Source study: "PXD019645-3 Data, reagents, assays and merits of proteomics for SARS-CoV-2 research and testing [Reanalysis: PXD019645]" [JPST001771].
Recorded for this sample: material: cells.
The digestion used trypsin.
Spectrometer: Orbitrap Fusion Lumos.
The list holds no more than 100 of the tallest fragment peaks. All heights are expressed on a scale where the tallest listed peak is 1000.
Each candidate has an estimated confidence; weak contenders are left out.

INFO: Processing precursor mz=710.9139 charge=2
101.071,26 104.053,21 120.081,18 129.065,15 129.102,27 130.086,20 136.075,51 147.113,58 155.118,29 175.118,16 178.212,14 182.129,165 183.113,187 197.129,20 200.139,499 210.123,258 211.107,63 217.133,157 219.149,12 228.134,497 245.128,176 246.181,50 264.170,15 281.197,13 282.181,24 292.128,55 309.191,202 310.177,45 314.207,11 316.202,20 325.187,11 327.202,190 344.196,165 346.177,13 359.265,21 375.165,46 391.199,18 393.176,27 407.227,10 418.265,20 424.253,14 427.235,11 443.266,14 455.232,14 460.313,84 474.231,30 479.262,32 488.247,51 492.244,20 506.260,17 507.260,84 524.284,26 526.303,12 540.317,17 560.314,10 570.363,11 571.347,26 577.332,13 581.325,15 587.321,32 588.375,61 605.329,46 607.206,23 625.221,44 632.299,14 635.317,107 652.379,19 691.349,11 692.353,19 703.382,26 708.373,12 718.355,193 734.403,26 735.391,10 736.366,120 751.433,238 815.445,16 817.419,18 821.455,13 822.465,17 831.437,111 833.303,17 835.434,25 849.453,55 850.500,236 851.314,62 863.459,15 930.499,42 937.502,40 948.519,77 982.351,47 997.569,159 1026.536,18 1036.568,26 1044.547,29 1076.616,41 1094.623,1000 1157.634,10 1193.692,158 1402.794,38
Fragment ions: {"101.07": "a1", "120.08": "Imm-F", "129.10": "y1-H2O", "130.09": "y1-NH3", "136.08": "Imm-Y", "147.11": "y1", "197.13": "internal-VP", "200.14": "a2", "210.12": "b2-H2O", "211.11": "b2-NH3", "217.13": "internal-PF-CO", "228.13": "b2", "245.13": "internal-PF", "246.18": "y2", "292.13": "internal-YQ", "309.19": "b3-H2O", "310.18": "b3-NH3", "314.21": "internal-TIV", "327.20": "b3", "344.20": "internal-VPF", "359.27": "y3", "375.17": "internal-YQT-H2O", "391.20": "internal-VYQ", "393.18": "internal-YQT", "407.23": "b4-NH3", "424.25": "b4", "443.27": "internal-VVPF", "460.31": "y4", "492.24": "internal-VYQT", "506.26": "internal-YQTI", "507.26": "internal-PFVY", "570.36": "y5-H2O", "571.35": "y5-NH3", "588.38": "y5", "635.32": "internal-PFVYQ", "652.38": "b6-H2O", "734.40": "y6-NH3", "736.37": "internal-PFVYQT", "751.43": "y6", "815.45": "b7-H2O", "850.50": "y7", "997.57": "y8", "1044.55": "b9-H2O", "1076.62": "y9-H2O", "1094.62": "y9", "1157.63": "b10-H2O", "1193.69": "y10"}
Peptide candidates: {"QVVPFVYQTIVK": "99%"}
Modifications: none
Formula: C69H109N15O17
Monoisotopic mass: 1419.8126 Da
Bond coverage: 10 of 11
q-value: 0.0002
Observed mass: 1419.813 Da
Order taken from the database: Q1-V2